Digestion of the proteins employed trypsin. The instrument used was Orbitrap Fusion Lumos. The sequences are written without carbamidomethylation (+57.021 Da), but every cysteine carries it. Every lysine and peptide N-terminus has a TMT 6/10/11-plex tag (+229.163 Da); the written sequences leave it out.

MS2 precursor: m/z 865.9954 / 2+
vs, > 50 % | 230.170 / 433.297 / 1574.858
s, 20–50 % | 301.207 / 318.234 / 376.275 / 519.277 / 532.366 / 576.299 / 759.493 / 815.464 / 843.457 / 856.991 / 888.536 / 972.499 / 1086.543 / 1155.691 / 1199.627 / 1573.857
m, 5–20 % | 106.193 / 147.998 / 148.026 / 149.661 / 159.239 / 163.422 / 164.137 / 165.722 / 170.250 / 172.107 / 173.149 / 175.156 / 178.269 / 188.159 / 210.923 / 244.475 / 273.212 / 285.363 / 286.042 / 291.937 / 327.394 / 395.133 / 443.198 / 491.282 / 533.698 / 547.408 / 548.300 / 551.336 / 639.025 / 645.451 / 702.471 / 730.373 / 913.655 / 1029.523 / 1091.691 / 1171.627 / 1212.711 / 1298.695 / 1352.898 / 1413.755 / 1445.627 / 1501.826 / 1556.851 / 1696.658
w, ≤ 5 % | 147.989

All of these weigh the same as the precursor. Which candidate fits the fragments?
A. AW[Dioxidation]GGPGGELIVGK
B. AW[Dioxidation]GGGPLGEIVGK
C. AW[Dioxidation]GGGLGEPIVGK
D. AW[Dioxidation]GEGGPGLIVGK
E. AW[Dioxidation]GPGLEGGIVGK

Pick E, AW[Dioxidation]GPGLEGGIVGK.

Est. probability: 0.90
Peak identities: 230.170 -> tag ion; 433.297 -> y(2); 759.493 -> y(6); 532.366 -> y(3); 376.275 -> y(1); 1086.543 -> b(9); 576.299 -> b(3); 1199.627 -> b(10); 519.277 -> b(2); 301.207 -> b(1); 972.499 -> b(7); 843.457 -> b(6); 856.991 -> precursor-H2O++; 888.536 -> y(7); 1155.691 -> y(10); 815.464 -> a(6); 491.282 -> a(2); 1298.695 -> b(11); 1413.755 -> y(12)-NH3; 1212.711 -> y(11); 548.300 -> a(3); 730.373 -> b(5); 1171.627 -> a(10); 702.471 -> y(5); 645.451 -> y(4); 273.212 -> a(1); 1029.523 -> b(8)